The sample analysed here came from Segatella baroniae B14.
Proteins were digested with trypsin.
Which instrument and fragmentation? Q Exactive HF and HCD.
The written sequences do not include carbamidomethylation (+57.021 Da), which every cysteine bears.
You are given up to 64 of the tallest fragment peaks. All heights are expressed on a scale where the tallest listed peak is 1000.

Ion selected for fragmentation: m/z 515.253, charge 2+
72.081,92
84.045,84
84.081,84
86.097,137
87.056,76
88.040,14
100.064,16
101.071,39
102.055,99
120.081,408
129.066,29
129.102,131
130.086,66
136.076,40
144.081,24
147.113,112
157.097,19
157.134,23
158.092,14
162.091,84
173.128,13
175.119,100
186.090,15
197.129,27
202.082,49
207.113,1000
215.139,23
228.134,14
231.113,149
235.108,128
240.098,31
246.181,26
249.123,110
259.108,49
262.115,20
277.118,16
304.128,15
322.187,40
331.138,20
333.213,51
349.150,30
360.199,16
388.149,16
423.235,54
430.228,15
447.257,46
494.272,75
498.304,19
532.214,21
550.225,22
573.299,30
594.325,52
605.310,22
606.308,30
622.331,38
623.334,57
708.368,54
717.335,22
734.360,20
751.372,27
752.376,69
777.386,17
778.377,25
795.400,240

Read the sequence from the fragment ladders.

The precursor has m/z 515.253 and charge 2+, which gives a neutral mass of 1028.491 Da.

y series, C-terminal end first, starting from the mass of water plus a proton (19.018):
y1 147.113: +128.095 = K
y2 246.181: +99.068 = V
y3 333.213: +87.032 = S
y4 447.257: +114.044 = N
y5 594.325: +147.068 = F
y6 708.368: +114.043 = N
y7 795.400: +87.032 = S
Delta mass, final y ion to intact peptide (MH+): 234.10 = a gap that may be A + Y, or F + S, or H + P (this step gives no order)

Reading, N- to C-terminus: <234.10>SNFNSVK (unresolved stretches are given as masses).

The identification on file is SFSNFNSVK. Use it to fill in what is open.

- SF: calculated 234.100, observed 234.10
Whole peptide: calculated 1028.493 Da, measured 1028.491.

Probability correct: 99%
Fragment annotation: [(147.113, "y1"), (246.181, "y2"), (333.213, "y3"), (447.257, "y4"), (594.325, "y5"), (708.368, "y6"), (795.400, "y7"), (235.108, "b2"), (129.102, "y1-H2O"), (130.086, "y1-NH3"), (430.228, "y4-NH3"), (777.386, "y7-H2O"), (778.377, "y7-NH3"), (304.128, "b3-H2O"), (207.113, "a2"), (202.082, "int(SN)"), (331.138, "int(FSN-H2O)"), (349.150, "int(FSN)"), (72.081, "imm. V"), (84.081, "imm. K-NH3"), (87.056, "imm. N"), (120.081, "imm. F")]
Further peaks fit a co-eluting peptide: EFEQATFR (2+), giving y1 175.119, b2 277.118, y2 322.187, y3 423.235, y4 494.272, y5 622.331, y6 751.372